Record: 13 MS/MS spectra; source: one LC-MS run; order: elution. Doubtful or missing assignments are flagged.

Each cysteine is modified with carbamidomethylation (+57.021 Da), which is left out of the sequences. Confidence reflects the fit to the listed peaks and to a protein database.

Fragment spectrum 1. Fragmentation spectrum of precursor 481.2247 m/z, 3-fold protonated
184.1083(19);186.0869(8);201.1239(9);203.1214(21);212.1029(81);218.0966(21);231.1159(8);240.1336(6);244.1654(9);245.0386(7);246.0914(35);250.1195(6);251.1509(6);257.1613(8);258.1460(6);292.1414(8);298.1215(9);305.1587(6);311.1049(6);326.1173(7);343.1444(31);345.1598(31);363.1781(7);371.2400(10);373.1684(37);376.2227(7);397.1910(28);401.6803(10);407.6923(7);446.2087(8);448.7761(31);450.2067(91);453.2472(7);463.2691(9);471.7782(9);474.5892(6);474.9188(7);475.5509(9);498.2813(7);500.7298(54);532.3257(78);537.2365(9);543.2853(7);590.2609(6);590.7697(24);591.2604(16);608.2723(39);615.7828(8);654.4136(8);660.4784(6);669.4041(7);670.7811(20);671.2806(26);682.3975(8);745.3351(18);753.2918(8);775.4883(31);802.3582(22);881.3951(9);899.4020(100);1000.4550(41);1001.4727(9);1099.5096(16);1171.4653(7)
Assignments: 537.2365 (y4), 608.2723 (y5 +A), 745.3351 (y6 +H), 373.1684 (y6^2+), 802.3582 (y7 +G), 401.6803 (y7^2+), 899.4020 (y8 +P), 450.2067 (y8^2+), 1000.4550 (y9 +T), 500.7298 (y9^2+), 1099.5096 (y10 +V), 615.7828 (y11^2+ +M), 212.1029 (b2 +PN), 343.1444 (b3 +M), 258.1460 (y2-H2O), 590.2609 (y5-H2O), 881.3951 (y8-H2O), 326.1173 (b3-NH3), 184.1083 (a2), 475.5509 (parent-NH3^3+), 201.1239 (internal-VT), 203.1214 (internal-MV-CO), 218.0966 (internal-NM-CO), 231.1159 (internal-MV), 246.0914 (internal-NM), 292.1414 (internal-PGH), 345.1598 (internal-NMV), 363.1781 (internal-PGHA), 446.2087 (internal-NMVT)
Peptide candidates:
1. PNMVTPGHACTQ[Deamidated]K (confidence 0.99)
Mods: deamidation on Q12
Species: Homo sapiens
Order taken from the database: P1-N2, C10-K13

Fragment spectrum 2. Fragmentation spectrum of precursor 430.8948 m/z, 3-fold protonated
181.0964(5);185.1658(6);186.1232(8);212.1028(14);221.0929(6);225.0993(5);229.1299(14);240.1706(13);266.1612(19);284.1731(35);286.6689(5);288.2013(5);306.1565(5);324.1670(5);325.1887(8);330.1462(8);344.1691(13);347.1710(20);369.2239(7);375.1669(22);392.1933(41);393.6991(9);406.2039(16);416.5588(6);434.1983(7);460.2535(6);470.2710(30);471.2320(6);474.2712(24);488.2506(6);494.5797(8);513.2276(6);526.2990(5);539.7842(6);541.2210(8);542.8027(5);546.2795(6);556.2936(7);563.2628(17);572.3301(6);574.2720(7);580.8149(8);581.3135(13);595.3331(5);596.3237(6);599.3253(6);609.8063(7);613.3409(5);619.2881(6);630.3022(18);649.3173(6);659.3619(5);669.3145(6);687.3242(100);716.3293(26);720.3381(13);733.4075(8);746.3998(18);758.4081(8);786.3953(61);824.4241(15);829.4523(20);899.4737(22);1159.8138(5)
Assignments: 284.1731 (y2 +HK), 470.2710 (y4 +SV), 630.3022 (y5 +C), 687.3242 (y6 +G), 344.1691 (y6^2+), 786.3953 (y7 +V), 393.6991 (y7^2+), 899.4737 (y8 +I), 542.8027 (y10^2+ +GK), 392.1933 (b3 +[Carbamyl]-YGK), 266.1612 (y2-H2O), 669.3145 (y6-H2O), 375.1669 (b3-NH3), 488.2506 (b4-NH3), 186.1232 (internal-GK), 306.1565 (internal-SVH-H2O), 324.1670 (internal-SVH)
Peptide candidates:
1. [Carbamyl]-YGKIVGCSVHK (confidence 0.99)
Mods: carbamylation on the N-terminus
Order taken from the database: G2-K3, S8-V9, H10-K11

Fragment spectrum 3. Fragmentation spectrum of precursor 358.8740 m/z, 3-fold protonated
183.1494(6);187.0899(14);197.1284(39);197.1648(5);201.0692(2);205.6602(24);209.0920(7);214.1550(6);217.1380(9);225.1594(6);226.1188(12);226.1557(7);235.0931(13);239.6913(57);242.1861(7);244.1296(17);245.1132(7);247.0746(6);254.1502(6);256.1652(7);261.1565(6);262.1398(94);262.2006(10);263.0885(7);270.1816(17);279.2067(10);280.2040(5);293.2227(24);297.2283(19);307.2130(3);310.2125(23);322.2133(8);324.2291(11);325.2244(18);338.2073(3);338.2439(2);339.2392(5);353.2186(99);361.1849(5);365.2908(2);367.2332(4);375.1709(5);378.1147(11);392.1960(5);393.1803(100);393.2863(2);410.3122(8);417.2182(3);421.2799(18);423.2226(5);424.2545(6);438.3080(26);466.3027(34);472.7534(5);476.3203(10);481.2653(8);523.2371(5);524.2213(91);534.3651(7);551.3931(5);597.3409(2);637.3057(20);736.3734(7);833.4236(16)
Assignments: 262.1398 (y2 +N[Deamidated]K), 393.1803 (y3 +M), 524.2213 (y4 +M), 637.3057 (y5 +L), 736.3734 (y6 +V), 833.4236 (y7 +P), 417.2182 (y7^2+), 481.2653 (y8^2+ +K), 242.1861 (b2 +IK), 339.2392 (b3 +P), 438.3080 (b4 +V), 551.3931 (b5 +L), 244.1296 (y2-H2O), 245.1132 (y2-NH3), 375.1709 (y3-H2O), 472.7534 (y8-NH3^2+), 225.1594 (b2-NH3), 322.2133 (b3-NH3), 421.2799 (b4-NH3), 534.3651 (b5-NH3), 410.3122 (a4), 197.1284 (internal-PV), 226.1557 (internal-KP), 235.0931 (internal-MM-CO), 247.0746 (internal-MN[Deamidated]), 263.0885 (internal-MM), 310.2125 (internal-PVL), 325.2244 (internal-KPV), 378.1147 (internal-MMN[Deamidated])
Peptide candidates:
1. IKPVLMMN[Deamidated]K (confidence 0.99)
Mods: deamidation on N8
Species: Homo sapiens
Order taken from the database: N8-K9

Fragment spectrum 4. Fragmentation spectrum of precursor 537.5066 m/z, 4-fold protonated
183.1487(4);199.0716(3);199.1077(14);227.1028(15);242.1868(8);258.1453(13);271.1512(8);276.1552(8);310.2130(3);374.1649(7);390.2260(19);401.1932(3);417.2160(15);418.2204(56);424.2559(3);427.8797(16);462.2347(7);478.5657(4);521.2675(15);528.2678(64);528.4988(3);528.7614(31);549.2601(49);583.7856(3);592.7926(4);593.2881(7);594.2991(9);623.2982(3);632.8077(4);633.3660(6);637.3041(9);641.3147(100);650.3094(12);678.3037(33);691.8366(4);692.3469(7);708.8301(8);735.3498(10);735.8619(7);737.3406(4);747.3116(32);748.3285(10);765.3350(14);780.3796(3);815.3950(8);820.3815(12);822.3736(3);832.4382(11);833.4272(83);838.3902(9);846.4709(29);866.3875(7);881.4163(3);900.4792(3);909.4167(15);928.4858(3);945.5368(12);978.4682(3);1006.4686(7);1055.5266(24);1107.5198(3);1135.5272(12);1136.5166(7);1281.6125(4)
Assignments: 276.1552 (y2 +EK), 462.2347 (y3 +W), 1055.5266 (y8), 528.2678 (y8^2+), 592.7926 (y9^2+ +E), 1281.6125 (y10 +P), 641.3147 (y10^2+), 427.8797 (y10^3+), 691.8366 (y11^2+ +T), 735.3498 (y12^2+ +S), 271.1512 (b2 +RN), 418.2204 (b3 +F), 549.2601 (b4 +M), 678.3037 (b5 +E), 765.3350 (b6 +S), 866.3875 (b7 +T), 258.1453 (y2-H2O), 583.7856 (y9-H2O^2+), 632.8077 (y10-NH3^2+), 401.1932 (b3-NH3), 374.1649 (b6-H2O^2+), 390.2260 (a3), 521.2675 (a4), 650.3094 (a5), 737.3406 (a6), 838.3902 (a7), 199.1077 (internal-TP), 227.1028 (internal-PE), 594.2991 (internal-PRPNE), 780.3796 (internal-PRPNEW)
Peptide candidates:
1. RNFMESTPEPRPNEWEK (confidence 0.99)
Mods: none
Species: Homo sapiens
Order taken from the database: R1-N2, P10-E14, E16-K17

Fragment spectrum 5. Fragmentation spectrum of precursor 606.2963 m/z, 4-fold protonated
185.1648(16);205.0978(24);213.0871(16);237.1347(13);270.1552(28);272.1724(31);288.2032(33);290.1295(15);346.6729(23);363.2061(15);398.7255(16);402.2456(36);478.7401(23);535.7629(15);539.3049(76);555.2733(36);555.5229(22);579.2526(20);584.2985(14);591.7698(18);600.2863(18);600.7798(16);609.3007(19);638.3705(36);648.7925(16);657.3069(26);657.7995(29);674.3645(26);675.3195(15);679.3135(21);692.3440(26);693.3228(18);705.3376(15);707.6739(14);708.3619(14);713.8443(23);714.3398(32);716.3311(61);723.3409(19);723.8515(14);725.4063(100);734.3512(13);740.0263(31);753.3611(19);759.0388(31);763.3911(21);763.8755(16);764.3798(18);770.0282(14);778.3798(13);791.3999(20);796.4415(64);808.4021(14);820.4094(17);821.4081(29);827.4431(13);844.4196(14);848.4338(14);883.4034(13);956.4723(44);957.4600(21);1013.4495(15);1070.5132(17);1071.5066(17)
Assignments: 288.2032 (y2 +LR), 402.2456 (y3 +N), 539.3049 (y4 +H), 270.1552 (y4^2+), 638.3705 (y5 +V), 725.4063 (y6 +S), 363.2061 (y6^2+), 796.4415 (y7 +A), 398.7255 (y7^2+), 956.4723 (y8 +C), 478.7401 (y8^2+), 1070.5132 (y9 +N), 535.7629 (y9^2+), 600.2863 (y10^2+ +E), 657.7995 (y11^2+ +N[Deamidated]), 714.3398 (y12^2+ +L), 763.8755 (y13^2+ +V), 820.4094 (y14^2+ +L), 707.6739 (y18^3+), 740.0263 (y19^3+ +P), 555.2733 (y19^4+), 759.0388 (y20^3+ +G), 205.0978 (b2 +FG), 591.7698 (y10-NH3^2+), 648.7925 (y11-H2O^2+), 705.3376 (y12-H2O^2+), 213.0871 (internal-PD), 237.1347 (internal-VH), 579.2526 (internal-PDTQH), 555.5229 (y19^4+ iso1), 764.3798 (y13^2+ iso1)
Peptide candidates:
1. FGPDTQHLVLN[Deamidated]ENCASVHNLR (confidence 0.85)
2. FGPDTQ[Deamidated]HLVLNENCASVHNLR (confidence 0.05)
3. FGPDTQHLVLNEN[Deamidated]CASVHNLR (confidence 0.05)
Mods: deamidation on N11
Species: Homo sapiens
Order taken from the database: D4-H7, L20-R21

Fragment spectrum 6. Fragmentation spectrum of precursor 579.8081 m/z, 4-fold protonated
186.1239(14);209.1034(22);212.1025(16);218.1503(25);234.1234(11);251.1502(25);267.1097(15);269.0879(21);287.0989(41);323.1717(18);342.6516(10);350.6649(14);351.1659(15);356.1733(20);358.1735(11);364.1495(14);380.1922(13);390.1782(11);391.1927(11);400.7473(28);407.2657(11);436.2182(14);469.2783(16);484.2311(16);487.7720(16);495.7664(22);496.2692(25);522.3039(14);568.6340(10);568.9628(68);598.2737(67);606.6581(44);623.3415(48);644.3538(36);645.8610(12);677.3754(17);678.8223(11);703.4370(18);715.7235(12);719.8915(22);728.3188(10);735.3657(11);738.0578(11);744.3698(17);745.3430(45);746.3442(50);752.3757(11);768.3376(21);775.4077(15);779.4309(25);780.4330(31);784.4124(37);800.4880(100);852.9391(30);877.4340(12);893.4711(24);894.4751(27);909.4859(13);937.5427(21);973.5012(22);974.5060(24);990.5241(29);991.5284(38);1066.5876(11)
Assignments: 218.1503 (y2 +AK), 703.4370 (y7), 800.4880 (y8 +P), 400.7473 (y8^2+), 937.5427 (y9 +H), 469.2783 (y9^2+), 1066.5876 (y10 +Q[Deamidated]), 719.8915 (y13^2+ +MQI), 784.4124 (y14^2+ +E), 852.9391 (y15^2+ +H), 568.9628 (y15^3+), 909.4859 (y16^2+ +L), 606.6581 (y16^3+), 644.3538 (y17^3+ +L), 677.3754 (y18^3+ +V), 287.0989 (b3 +DGN), 645.8610 (y12-NH3^2+), 775.4077 (y14-H2O^2+), 269.0879 (b3-H2O), 380.1922 (internal-LHE)
Peptide candidates:
1. DGNVLLHEMQIQ[Deamidated]HPTASLIAK (confidence 0.85)
2. DGNVLLHEMQ[Deamidated]IQHPTASLIAK (confidence 0.15)
Mods: deamidation on Q12
Species: Homo sapiens
Order taken from the database: D1-N3, M9-I11, T15-I19, A20-K21

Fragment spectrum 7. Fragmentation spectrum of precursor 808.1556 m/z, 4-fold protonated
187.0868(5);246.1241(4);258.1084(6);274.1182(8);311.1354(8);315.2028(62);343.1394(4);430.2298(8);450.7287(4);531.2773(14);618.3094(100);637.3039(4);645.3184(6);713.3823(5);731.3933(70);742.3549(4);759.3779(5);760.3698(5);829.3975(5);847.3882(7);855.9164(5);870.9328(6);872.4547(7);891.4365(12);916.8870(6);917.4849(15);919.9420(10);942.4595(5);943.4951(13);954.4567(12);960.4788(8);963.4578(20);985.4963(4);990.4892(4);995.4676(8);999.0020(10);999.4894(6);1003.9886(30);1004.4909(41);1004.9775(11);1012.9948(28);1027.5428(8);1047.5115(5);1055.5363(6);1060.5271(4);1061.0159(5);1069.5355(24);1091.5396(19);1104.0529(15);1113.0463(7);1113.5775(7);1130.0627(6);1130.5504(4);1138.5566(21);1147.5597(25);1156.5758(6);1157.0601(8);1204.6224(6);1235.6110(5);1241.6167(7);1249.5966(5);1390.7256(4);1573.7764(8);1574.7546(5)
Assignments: 315.2028 (y3 +PAK), 430.2298 (y4 +D), 531.2773 (y5 +T), 618.3094 (y6 +S), 731.3933 (y7 +L), 917.4849 (y8 +W), 1091.5396 (y10 +SS), 1204.6224 (y11 +I), 1390.7256 (y13 +SV), 760.3698 (b7), 847.3882 (b8 +S), 960.4788 (b9 +I), 1047.5115 (b10 +S), 645.3184 (b12^2+ +NQ), 1573.7764 (b15 +ANV), 855.9164 (b16^2+ +H), 919.9420 (b17^2+ +Q), 963.4578 (b18^2+ +S), 1012.9948 (b19^2+ +V), 1069.5355 (b20^2+ +I), 1113.0463 (b21^2+ +S), 1156.5758 (b22^2+ +S), 1249.5966 (b23^2+ +W), 713.3823 (y7-H2O), 450.7287 (y8-NH3^2+), 258.1084 (b3-H2O), 942.4595 (b9-H2O), 954.4567 (b18-H2O^2+), 1003.9886 (b19-H2O^2+), 1060.5271 (b20-H2O^2+), 1061.0159 (b20-NH3^2+), 1104.0529 (b21-H2O^2+), 1147.5597 (b22-H2O^2+), 246.1241 (internal-SW-CO), 274.1182 (internal-SW), 1004.4909 (b19-H2O^2+ iso1)
Peptide candidates:
1. SSTFLSHSISNQANVHQSVISSWLSTDPAK at M+1 (confidence 0.90)
Mods: none
Species: Homo sapiens
Order taken from the database: S1-H7, N11-Q12, A13-V15, P28-K30

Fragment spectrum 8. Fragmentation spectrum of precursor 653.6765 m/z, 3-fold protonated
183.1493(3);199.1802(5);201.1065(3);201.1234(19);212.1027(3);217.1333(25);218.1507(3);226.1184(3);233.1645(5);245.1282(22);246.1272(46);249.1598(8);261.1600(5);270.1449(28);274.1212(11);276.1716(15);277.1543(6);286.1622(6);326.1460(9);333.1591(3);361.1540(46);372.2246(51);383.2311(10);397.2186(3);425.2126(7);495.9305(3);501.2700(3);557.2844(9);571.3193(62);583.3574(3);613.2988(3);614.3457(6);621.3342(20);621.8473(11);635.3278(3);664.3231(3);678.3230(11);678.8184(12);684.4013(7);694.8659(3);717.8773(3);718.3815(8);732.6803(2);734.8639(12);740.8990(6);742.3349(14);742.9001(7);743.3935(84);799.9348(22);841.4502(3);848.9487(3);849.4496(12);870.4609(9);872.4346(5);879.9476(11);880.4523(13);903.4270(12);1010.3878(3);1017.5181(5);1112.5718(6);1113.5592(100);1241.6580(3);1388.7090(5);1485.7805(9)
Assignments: 218.1507 (y2 +AK), 372.2246 (y4 +PG), 501.2700 (y5 +Q[Deamidated]), 614.3457 (y6 +L), 743.3935 (y7 +E), 903.4270 (y8 +C), 1113.5592 (y10 +PL), 557.2844 (y10^2+), 1241.6580 (y11 +K), 621.3342 (y11^2+), 1388.7090 (y12 +F), 694.8659 (y12^2+), 1485.7805 (y13 +P), 799.9348 (y14^2+ +I), 879.9476 (y15^2+ +C), 201.1234 (b2 +SL), 361.1540 (b3 +C), 664.3231 (b11-H2O^2+), 333.1591 (a3), 217.1333 (internal-PF-CO), 226.1184 (internal-PGA), 245.1282 (internal-PF), 246.1272 (internal-LC-CO), 274.1212 (internal-LC), 276.1716 (internal-FK), 583.3574 (internal-PFKPL), 613.2988 (internal-PLCEL), 880.4523 (y15^2+ iso1)
Peptide candidates:
1. SLCIPFKPLCELQ[Deamidated]PGAK (confidence 0.99)
Mods: deamidation on Q13
Species: Homo sapiens
Order taken from the database: S1-L2, P8-L9, P14-G15, A16-K17

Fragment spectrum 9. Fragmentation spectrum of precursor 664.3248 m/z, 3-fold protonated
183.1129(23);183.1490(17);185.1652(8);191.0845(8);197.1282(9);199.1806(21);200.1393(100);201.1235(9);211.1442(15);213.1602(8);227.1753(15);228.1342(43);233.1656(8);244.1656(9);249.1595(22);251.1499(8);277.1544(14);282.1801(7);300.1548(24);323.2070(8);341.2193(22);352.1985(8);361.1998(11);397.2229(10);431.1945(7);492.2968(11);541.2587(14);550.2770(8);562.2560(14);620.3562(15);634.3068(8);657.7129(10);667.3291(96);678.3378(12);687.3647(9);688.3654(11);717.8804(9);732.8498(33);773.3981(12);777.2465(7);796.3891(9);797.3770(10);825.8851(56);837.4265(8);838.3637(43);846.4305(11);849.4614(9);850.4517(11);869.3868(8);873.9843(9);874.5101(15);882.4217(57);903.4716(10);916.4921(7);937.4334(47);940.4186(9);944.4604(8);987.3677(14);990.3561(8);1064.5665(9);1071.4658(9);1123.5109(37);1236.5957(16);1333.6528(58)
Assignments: 550.2770 (y4), 678.3378 (y5 +Q), 838.3637 (y6 +C), 937.4334 (y7 +V), 1123.5109 (y8 +W), 562.2560 (y8^2+), 1236.5957 (y9 +L), 1333.6528 (y10 +P), 667.3291 (y10^2+), 732.8498 (y11^2+ +M), 797.3770 (y12^2+ +E), 825.8851 (y13^2+ +G), 882.4217 (y14^2+ +L), 228.1342 (b2 +NL), 341.2193 (b3 +L), 323.2070 (b3-H2O), 850.4517 (b8-H2O), 200.1393 (a2), 183.1490 (internal-PL-CO), 199.1806 (internal-LL-CO), 211.1442 (internal-PL), 227.1753 (internal-LL), 300.1548 (internal-LGE), 397.2229 (internal-PLW), 431.1945 (internal-LGEM)
Peptide candidates:
1. NLLGEMPLWVCQSCRK (confidence 0.90)
Mods: only the fixed ones
Species: Homo sapiens
Order taken from the database: N1-L2, S13-K16

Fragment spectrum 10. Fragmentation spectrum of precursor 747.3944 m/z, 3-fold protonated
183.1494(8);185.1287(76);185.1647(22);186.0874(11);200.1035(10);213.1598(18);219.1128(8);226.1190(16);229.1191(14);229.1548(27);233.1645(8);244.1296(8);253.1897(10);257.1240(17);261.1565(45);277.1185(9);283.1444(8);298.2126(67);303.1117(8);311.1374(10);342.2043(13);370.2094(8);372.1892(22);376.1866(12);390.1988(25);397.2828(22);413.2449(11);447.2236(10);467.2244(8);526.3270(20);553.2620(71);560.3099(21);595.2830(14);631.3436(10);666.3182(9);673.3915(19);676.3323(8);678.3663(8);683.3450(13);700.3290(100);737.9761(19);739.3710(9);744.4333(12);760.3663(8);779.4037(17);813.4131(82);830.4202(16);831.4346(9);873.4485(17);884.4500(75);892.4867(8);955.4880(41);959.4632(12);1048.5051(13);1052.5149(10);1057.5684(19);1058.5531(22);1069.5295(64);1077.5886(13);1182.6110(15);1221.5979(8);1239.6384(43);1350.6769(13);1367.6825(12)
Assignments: 261.1565 (y2 +NK), 390.1988 (y3 +E), 553.2620 (y4 +Y), 700.3290 (y5 +F), 813.4131 (y6 +L), 884.4500 (y7 +A), 955.4880 (y8 +A), 1069.5295 (y9 +N), 1182.6110 (y10 +L), 1239.6384 (y11 +G), 1367.6825 (y12 +Q), 185.1287 (b2 +AI), 298.2126 (b3 +I), 397.2828 (b4 +V), 526.3270 (b5 +E), 673.3915 (b6 +F), 744.4333 (b7 +A), 1057.5684 (b10 +QQG), 244.1296 (y2-NH3), 372.1892 (y3-H2O), 1052.5149 (y9-NH3), 1350.6769 (y12-NH3), 739.3710 (y13-H2O^2+), 185.1647 (internal-IV-CO), 186.0874 (internal-QG), 200.1035 (internal-AQ), 213.1598 (internal-IV), 219.1128 (internal-FA), 229.1191 (internal-VE), 257.1240 (internal-QQ), 277.1185 (internal-EF), 283.1444 (internal-FY-CO), 311.1374 (internal-FY), 342.2043 (internal-IVE), 370.2094 (internal-LNAA), 376.1866 (internal-VEF), 447.2236 (internal-VEFA)
Peptide candidates:
1. AIIVEFAQQGLNAALFYENK at M+1 (confidence 0.50)
2. AIIVEFAQ[Deamidated]QGLNAALFYENK (confidence 0.35)
3. AIIVEFAQQ[Deamidated]GLNAALFYENK (confidence 0.05)
Species: Homo sapiens

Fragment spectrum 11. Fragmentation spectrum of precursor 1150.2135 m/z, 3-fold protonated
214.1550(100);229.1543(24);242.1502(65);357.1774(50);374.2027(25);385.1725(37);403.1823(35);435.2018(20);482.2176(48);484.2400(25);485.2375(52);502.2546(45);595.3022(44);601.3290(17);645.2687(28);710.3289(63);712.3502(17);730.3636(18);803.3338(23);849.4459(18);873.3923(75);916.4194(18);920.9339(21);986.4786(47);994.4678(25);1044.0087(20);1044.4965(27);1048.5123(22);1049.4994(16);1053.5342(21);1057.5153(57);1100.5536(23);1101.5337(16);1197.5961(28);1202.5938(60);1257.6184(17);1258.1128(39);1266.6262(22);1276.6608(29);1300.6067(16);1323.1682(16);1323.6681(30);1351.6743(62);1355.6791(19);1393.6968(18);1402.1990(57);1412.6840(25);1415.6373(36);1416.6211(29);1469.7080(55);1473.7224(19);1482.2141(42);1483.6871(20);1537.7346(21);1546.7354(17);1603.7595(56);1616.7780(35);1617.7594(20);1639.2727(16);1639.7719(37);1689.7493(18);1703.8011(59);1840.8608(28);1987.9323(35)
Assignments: 435.2018 (y3 +MER), 849.4459 (y7), 1053.5342 (y9 +GF), 1197.5961 (y11 +GS), 1355.6791 (y13 +GT), 1412.6840 (y14 +G), 1469.7080 (y15 +G), 1616.7780 (y16 +F), 1703.8011 (y17 +S), 1840.8608 (y18 +H), 920.9339 (y18^2+), 1987.9323 (y19 +F), 994.4678 (y19^2+), 1044.0087 (y20^2+ +V), 1100.5536 (y21^2+ +L), 1202.5938 (y23^2+ +GF), 1266.6262 (y24^2+ +Q), 1323.1682 (y25^2+ +L), 1351.6743 (y26^2+ +G), 1402.1990 (y27^2+ +T), 1482.2141 (y28^2+ +C), 1603.7595 (y30^2+ +DQ), 1300.6067 (b25^2+), 1257.6184 (y24-H2O^2+), 1258.1128 (y24-NH3^2+), 1393.6968 (y27-NH3^2+), 1473.7224 (y28-NH3^2+), 1537.7346 (y29-NH3^2+), 214.1550 (internal-LQ-CO), 242.1502 (internal-LQ), 1323.6681 (y25^2+ iso1)
Peptide candidates:
1. [Acetyl]-LSDQCTGLQGFLVFHSFGGGTGSGFTSLLMER (confidence 0.99)
Mods: acetylation on the N-terminus
Species: Homo sapiens
Order taken from the database: L1-S2, D3-Q4, G10-F11, G20-T21, G22-S23, G24-F25, T26-L29, M30-R32

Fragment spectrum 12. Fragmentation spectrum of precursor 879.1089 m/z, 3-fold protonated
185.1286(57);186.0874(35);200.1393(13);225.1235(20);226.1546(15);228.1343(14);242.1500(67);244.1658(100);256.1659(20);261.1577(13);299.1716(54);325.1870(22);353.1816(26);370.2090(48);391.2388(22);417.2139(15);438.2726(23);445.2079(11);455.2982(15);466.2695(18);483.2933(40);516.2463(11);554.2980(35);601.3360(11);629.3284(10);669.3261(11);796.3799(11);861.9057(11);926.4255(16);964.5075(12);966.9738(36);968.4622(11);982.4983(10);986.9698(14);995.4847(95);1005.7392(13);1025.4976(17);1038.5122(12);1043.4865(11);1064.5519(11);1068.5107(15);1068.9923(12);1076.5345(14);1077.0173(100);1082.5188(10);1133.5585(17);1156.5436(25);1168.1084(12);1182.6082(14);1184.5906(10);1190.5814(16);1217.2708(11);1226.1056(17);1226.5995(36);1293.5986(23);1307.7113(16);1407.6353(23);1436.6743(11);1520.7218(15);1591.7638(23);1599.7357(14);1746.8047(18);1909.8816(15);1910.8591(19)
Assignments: 244.1658 (y2 +PK), 391.2388 (y3 +F), 554.2980 (y4 +Y), 669.3261 (y5 +D), 926.4255 (y7 +Q[Deamidated]Q), 1025.4976 (y8 +V), 1156.5436 (y9 +M), 1293.5986 (y10 +H), 1407.6353 (y11 +N), 1520.7218 (y12 +L), 1591.7638 (y13 +A), 796.3799 (y13^2+), 861.9057 (y14^2+ +M), 966.9738 (y16^2+ +PL), 995.4847 (y17^2+ +G), 1077.0173 (y18^2+ +Y), 1133.5585 (y19^2+ +L), 1190.5814 (y20^2+ +N), 1226.1056 (y21^2+ +A), 185.1286 (b2 +AI), 256.1659 (b3 +A), 370.2090 (b4 +N), 483.2933 (b5 +L), 226.1546 (y2-H2O), 986.9698 (y17-NH3^2+), 1068.5107 (y18-NH3^2+), 353.1816 (b4-NH3), 466.2695 (b5-NH3), 629.3284 (b6-NH3), 455.2982 (a5), 186.0874 (internal-AN), 200.1393 (internal-NL-CO), 228.1343 (internal-NL), 299.1716 (internal-IAN), 1226.5995 (y21^2+ iso1)
Peptide candidates:
1. AIANLYGPLMALNHMVQ[Deamidated]QDYFPK (confidence 0.60)
2. AIANLYGPLMALNHMVQQ[Deamidated]DYFPK (confidence 0.40)
Species: Homo sapiens

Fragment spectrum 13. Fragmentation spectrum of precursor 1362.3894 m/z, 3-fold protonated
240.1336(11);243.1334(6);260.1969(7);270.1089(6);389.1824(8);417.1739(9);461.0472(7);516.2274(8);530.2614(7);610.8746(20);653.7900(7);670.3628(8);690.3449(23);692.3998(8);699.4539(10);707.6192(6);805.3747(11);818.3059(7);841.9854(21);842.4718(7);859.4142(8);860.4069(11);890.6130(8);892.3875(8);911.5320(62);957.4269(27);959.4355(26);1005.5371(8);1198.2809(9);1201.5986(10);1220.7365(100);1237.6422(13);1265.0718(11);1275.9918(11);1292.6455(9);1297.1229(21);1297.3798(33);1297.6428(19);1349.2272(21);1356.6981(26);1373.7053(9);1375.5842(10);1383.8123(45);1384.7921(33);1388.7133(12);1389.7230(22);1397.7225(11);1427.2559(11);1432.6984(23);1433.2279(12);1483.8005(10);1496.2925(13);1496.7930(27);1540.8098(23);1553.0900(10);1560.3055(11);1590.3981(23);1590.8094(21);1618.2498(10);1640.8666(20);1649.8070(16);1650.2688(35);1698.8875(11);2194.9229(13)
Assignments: 260.1969 (y2 +LK), 699.4539 (y6), 911.5320 (y8 +PD), 1220.7365 (y11 +PLV), 610.8746 (y11^2+), 1383.8123 (y12 +Y), 692.3998 (y12^2+), 841.9854 (y14^2+ +WL), 1349.2272 (y23^2+), 1427.2559 (y24^2+ +R), 1540.8098 (y26^2+ +LN), 1640.8666 (y28^2+ +TV), 690.3449 (b6), 805.3747 (b7 +D), 1388.7133 (b12), 1433.2279 (b24^2+), 1356.6981 (parent-NH3^3+), 243.1334 (internal-LQ[Deamidated])
Peptide candidates:
1. FLDNSLDTVLNRPPGFLQ[Deamidated]VCDWLYPLVPDRSPVLK (confidence 0.45)
2. FLDNSLDTVLNRPPGFLQVCDWLYPLVPDRSPVLK at M+1 (confidence 0.40)
Species: Homo sapiens

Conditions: This one is from Homo sapiens. The sample: run type: fraction series; material: cell lysate tryptic digest; method: 2D SCX-RP UHPLC-MS/MS, short gradients; fraction: SCX 100 mM salt step. The peptides result from digestion with trypsin. Acquired with HCD fragmentation.